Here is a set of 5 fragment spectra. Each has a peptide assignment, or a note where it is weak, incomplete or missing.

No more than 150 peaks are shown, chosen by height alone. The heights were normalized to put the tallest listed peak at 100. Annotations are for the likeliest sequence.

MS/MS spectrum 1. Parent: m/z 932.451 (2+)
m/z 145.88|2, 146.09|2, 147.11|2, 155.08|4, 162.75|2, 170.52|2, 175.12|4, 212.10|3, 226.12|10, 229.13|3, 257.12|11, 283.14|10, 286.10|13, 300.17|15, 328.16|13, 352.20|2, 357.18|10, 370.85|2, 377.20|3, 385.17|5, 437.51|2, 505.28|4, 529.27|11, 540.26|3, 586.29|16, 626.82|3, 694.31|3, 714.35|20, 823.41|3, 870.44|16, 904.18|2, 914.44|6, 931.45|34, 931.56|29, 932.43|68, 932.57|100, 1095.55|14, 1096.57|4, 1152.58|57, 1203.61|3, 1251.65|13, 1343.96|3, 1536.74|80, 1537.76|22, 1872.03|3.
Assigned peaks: 175.12 is y1 +R; 529.27 is y5; 586.29 is y6 +G; 714.35 is y7 +Q; 870.44 is y9 +GV; 1095.55 is y11 +PQ; 1152.58 is y12 +G; 1251.65 is y13 +V; 1536.74 is y16 +P[Oxidation]GD; 257.12 is b4; 328.16 is b5 +A; 229.13 is y2-NH3; 694.31 is b9-H2O; 300.17 is a5; 155.08 is internal GP; 226.12 is internal PQ; 283.14 is internal GPQ; 286.10 is internal P[Oxidation]GD; 385.17 is internal P[Oxidation]GDV; 1537.76 is y16 isotope
Assignment: GAAGAP[Oxidation]GDVGPQGVQGP[Oxidation]P[Oxidation]GAR (likely, 70%); something unlisted (long shot, 30%)
Precursor neutral mass: 1862.887 Da

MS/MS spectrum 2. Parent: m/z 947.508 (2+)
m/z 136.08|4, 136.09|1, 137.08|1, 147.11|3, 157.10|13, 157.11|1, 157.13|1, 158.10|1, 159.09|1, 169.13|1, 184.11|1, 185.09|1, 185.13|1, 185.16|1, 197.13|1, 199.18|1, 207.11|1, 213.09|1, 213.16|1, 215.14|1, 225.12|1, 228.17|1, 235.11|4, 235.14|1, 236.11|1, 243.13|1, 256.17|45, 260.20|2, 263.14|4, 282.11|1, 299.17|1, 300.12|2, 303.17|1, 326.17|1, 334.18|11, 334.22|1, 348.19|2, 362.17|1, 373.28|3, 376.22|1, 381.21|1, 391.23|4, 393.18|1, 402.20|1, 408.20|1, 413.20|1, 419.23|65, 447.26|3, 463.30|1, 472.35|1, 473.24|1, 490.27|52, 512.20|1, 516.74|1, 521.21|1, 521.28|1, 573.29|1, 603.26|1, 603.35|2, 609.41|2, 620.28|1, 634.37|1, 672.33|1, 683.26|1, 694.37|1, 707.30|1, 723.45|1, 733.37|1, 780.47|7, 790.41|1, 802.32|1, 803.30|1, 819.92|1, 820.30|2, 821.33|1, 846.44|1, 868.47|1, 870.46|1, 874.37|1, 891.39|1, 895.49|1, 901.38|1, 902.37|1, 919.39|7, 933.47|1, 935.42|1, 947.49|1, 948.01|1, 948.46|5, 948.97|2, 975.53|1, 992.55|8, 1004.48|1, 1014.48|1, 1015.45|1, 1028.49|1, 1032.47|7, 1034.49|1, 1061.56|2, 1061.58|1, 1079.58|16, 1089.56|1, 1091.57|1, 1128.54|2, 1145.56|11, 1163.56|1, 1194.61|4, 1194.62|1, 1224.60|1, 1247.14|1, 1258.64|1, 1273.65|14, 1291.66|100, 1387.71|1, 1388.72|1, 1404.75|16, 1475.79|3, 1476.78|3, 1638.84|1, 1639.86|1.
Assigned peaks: 147.11 is y1 +K; 260.20 is y2 +L; 373.28 is y3 +L; 472.35 is y4 +V; 609.41 is y5 +H; 723.45 is y6 +N; 780.47 is y7 +G; 895.49 is y8 +D; 992.55 is y9 +P; 1079.58 is y10 +S; 1194.61 is y11 +D; 1291.66 is y12 +P; 1404.75 is y13 +L; 1475.79 is y14 +A; 1638.84 is y15 +Y; 819.92 is y15^2+; 157.10 is b1 +[Carbamyl]-I; 256.17 is b2 +V; 419.23 is b3 +Y; 490.27 is b4 +A; 603.35 is b5 +L; 975.53 is y9-NH3; 1061.56 is y10-H2O; 1273.65 is y12-H2O; 228.17 is a2; 391.23 is a3; 157.13 is internal AL-CO; 185.09 is internal SP; 185.13 is internal AL; 185.16 is internal VL-CO; 207.11 is internal YA-CO; 213.09 is internal PD; 213.16 is internal VL; 235.11 is internal YA; 235.14 is internal VY-CO; 263.14 is internal VY; 282.11 is internal PDS-H2O; 300.12 is internal PDS; 326.17 is internal LPD; 334.18 is internal VYA; 348.19 is internal YAL; 408.20 is internal GNHV; 413.20 is internal LPDS; 447.26 is internal VYAL; 463.30 is internal HVLL; 512.20 is internal PDSPD; 521.21 is internal PDGNH; 620.28 is internal PDGNHV; 136.08 is Y immonium; 137.08 is Y immonium isotope; 158.10 is b1 isotope; 236.11 is internal YA isotope; 1476.78 is y14 isotope; 1639.86 is y15 isotope
Assignment: [Carbamyl]-IVYALPDSPDGNHVLLK (very likely, 90%)
Share of listed intensity explained: 86% | Precursor neutral mass: 1893.001 Da

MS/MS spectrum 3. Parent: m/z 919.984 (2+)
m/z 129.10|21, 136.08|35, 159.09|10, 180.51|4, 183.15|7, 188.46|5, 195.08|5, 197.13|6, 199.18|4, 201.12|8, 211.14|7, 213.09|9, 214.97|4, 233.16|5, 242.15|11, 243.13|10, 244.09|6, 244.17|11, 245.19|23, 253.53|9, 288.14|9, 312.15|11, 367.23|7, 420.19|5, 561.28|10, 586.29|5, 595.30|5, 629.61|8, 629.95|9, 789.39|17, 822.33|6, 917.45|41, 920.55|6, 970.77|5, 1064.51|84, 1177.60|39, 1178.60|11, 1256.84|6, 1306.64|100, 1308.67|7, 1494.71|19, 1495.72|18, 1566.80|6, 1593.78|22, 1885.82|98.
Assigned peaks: 245.19 is y2 +IL; 561.28 is b5; 789.39 is b7 +ID; 917.45 is b8 +Q; 1064.51 is b9 +F; 1177.60 is b10 +L; 1306.64 is b11 +E; 1494.71 is b13 +MG; 1593.78 is b14 +V; 243.13 is internal LE; 244.09 is internal DQ; 288.14 is internal MGV; 1178.60 is b10 isotope
Assignment: RAAFDIDQFLEMGVIL as its M+1 isotope (near certain, 99%)
Share of listed intensity explained: 52% | Precursor neutral mass: 1837.953 Da (M+1 peak)

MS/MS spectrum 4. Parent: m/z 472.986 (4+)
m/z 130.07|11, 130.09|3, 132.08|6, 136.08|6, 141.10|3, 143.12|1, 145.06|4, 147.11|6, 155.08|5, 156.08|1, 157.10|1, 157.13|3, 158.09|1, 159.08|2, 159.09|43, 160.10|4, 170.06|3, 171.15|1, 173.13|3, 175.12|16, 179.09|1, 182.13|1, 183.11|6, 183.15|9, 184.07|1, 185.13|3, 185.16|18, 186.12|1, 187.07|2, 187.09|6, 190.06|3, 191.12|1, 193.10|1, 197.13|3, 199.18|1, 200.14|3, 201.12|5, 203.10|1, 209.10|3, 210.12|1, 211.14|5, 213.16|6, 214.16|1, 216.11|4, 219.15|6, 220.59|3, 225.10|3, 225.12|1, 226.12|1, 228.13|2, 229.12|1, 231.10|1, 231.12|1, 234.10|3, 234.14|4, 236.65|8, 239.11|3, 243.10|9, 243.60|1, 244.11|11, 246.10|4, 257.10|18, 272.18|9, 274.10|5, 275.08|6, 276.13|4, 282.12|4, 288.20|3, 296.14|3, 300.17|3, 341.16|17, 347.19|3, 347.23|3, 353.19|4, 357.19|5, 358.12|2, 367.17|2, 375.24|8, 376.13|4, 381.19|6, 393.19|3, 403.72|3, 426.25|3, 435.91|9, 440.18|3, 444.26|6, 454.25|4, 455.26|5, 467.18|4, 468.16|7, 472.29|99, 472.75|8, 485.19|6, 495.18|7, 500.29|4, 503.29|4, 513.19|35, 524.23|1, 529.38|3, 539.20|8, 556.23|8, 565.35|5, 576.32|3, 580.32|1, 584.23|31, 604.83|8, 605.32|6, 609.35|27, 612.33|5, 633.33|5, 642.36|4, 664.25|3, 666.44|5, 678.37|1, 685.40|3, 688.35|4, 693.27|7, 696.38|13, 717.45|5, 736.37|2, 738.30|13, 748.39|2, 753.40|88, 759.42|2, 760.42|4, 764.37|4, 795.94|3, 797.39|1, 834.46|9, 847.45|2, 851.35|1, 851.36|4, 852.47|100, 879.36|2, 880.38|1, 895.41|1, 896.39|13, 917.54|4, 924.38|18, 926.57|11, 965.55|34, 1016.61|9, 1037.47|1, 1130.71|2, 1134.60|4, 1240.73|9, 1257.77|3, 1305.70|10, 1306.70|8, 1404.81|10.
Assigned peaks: 175.12 is y1 +R; 288.20 is y2 +L; 375.24 is y3 +S; 236.65 is y4^2+ +P; 609.35 is y5 +H; 696.38 is y6 +S; 753.40 is y7 +G; 852.47 is y8 +V; 965.55 is y9 +I; 576.32 is y10^2+ +W; 604.83 is y11^2+ +G; 1305.70 is y12 +P; 435.91 is y12^3+; 275.08 is b2 +[Carbamidomethyl]-C[Carbamidomethyl]G; 376.13 is b3 +T; 513.19 is b4 +H; 257.10 is b4^2+; 584.23 is b5 +A; 738.30 is b7 +PG; 924.38 is b8 +W; 1037.47 is b9 +I; 158.09 is y1-NH3; 455.26 is y4-NH3; 228.13 is y4-NH3^2+; 678.37 is y6-H2O; 736.37 is y7-NH3; 834.46 is y8-H2O; 1134.60 is y10-NH3; 358.12 is b3-H2O; 495.18 is b4-H2O; 190.06 is a1; 485.19 is a4; 556.23 is a5; 896.39 is a8; 145.06 is internal GS; 155.08 is internal PG; 157.10 is internal VG; 173.13 is internal SL-CO; 183.11 is internal SL-H2O; 185.16 is internal IV-CO; 201.12 is internal SL; 209.10 is internal HA; 213.16 is internal IV; 216.11 is internal GW-CO; 225.10 is internal SH; 226.12 is internal APG; 239.11 is internal TH; 244.11 is internal GW; 272.18 is internal WI-CO; 282.12 is internal GSH; 296.14 is internal GTH; 300.17 is internal WI; 341.16 is internal PGW; 357.19 is internal GWI; 367.17 is internal GTHA; 381.19 is internal VGSH; 454.25 is internal PGWI; 159.09 is W immonium; 160.10 is W immonium isotope; 1306.70 is y12 isotope
Assignment: [Carbamidomethyl]-C[Carbamidomethyl]GTHAPGWIVGSHPSLR (likely, 75%); something unlisted (long shot, 25%)
Precursor neutral mass: 1887.915 Da

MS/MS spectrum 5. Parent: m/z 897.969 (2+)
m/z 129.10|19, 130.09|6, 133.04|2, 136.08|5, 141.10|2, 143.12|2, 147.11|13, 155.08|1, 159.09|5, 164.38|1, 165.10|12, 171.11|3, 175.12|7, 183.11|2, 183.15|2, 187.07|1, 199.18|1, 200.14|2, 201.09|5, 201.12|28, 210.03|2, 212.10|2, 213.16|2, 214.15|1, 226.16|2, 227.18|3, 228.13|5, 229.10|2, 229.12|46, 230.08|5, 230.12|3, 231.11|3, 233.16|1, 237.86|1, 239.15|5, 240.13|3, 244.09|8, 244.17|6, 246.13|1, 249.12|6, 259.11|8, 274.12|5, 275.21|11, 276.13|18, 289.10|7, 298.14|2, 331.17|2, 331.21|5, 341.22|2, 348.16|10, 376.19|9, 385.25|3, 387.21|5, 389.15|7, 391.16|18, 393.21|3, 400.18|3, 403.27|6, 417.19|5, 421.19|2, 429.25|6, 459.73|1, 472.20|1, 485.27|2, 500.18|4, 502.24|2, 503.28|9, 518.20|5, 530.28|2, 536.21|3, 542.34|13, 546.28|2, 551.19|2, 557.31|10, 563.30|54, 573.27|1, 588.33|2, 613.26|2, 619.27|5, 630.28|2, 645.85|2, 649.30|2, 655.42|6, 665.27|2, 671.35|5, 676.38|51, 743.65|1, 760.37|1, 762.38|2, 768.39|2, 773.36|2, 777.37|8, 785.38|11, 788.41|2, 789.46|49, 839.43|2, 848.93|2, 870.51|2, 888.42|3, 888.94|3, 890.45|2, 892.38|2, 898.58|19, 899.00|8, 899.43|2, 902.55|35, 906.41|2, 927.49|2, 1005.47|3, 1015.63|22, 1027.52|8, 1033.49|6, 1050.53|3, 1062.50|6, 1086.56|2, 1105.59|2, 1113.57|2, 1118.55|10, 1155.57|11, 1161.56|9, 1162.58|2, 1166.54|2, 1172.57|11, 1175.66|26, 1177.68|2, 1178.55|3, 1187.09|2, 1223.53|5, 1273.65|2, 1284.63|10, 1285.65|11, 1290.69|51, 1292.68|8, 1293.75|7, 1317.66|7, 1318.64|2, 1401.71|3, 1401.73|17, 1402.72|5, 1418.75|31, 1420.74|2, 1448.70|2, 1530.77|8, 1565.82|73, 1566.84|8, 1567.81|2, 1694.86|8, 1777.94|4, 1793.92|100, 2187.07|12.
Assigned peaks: 147.11 is y1 +K; 275.21 is y2 +K; 403.27 is y3 +Q; 563.30 is y4 +C[Carbamidomethyl]; 676.38 is y5 +L; 789.46 is y6 +L; 902.55 is y7 +L; 1015.63 is y8 +L; 1175.66 is y9 +C[Carbamidomethyl]; 588.33 is y9^2+; 1290.69 is y10 +D; 645.85 is y10^2+; 1418.75 is y11 +Q; 1565.82 is y12 +F; 1694.86 is y13 +E; 229.12 is b2 +VE; 376.19 is b3 +F; 619.27 is b5 +QD; 892.38 is b7 +C[Carbamidomethyl]L; 1005.47 is b8 +L; 1118.55 is b9 +L; 129.10 is y1-H2O; 130.09 is y1-NH3; 385.25 is y3-H2O; 1401.73 is y11-NH3; 201.12 is a2; 1793.92 is precursor; 199.18 is internal LL-CO; 227.18 is internal LL; 244.09 is internal QD; 246.13 is internal C[Carbamidomethyl]L-CO; 274.12 is internal C[Carbamidomethyl]L; 276.13 is internal FQ; 289.10 is internal C[Carbamidomethyl]Q; 387.21 is internal C[Carbamidomethyl]LL; 389.15 is internal DC[Carbamidomethyl]L; 391.16 is internal FQD; 417.19 is internal C[Carbamidomethyl]QK; 502.24 is internal DC[Carbamidomethyl]LL; 530.28 is internal LC[Carbamidomethyl]QK; 551.19 is internal FQDC[Carbamidomethyl]; 133.04 is C(cam) immonium; 230.12 is b2 isotope; 1402.72 is y11-NH3 isotope
Assignment: VEFQDC[Carbamidomethyl]LLLLC[Carbamidomethyl]QKK as its M+1 isotope (near certain, 99%)
Share of listed intensity explained: 63% | Precursor neutral mass: 1793.923 Da (M+1 peak)

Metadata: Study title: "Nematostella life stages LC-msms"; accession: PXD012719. In terms of species, the sample is from Nematostella vectensis. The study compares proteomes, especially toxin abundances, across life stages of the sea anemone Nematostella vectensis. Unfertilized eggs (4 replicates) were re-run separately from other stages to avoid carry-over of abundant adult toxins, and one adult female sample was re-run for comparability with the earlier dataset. Proteolytic enzyme: trypsin. Instrument | Q Exactive. The software merged each recognised isotope cluster into one peak at charge 1.